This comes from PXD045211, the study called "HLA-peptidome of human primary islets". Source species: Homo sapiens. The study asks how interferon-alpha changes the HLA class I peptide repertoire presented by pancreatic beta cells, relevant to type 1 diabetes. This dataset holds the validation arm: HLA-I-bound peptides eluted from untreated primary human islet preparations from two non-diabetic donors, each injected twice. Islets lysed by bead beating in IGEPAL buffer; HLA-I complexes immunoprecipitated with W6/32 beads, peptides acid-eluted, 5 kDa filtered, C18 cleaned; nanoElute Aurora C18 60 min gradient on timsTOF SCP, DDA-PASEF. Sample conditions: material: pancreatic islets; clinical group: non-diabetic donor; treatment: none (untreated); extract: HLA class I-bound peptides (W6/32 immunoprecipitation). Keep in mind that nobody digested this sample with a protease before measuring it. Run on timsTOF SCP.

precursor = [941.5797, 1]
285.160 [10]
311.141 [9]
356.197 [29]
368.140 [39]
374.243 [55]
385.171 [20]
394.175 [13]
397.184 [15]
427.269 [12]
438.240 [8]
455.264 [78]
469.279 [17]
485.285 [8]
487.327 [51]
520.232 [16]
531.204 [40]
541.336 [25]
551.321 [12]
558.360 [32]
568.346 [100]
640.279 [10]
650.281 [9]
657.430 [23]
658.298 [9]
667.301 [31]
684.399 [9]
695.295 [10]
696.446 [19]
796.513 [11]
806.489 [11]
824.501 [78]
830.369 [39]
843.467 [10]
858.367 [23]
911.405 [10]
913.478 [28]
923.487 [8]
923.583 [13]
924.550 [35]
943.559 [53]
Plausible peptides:
1. GQVVAIKQV, probability 0.80
2. AVNVALQKV, probability 0.20
Another sequence also explains some of the peaks.
Matched peaks for the leading candidate: 285.160 [b3], 374.243 [y3], 427.269 [a5], 438.240 [b5-17], 455.264 [b5], 487.327 [y4], 541.336 [y5-17], 551.321 [b6-17], 558.360 [y5], 568.346 [b6], 657.430 [y6], 696.446 [b7], 796.513 [a8], 806.489 [b8-18], 824.501 [b8], 923.583 [precursor-18], 924.550 [precursor-17]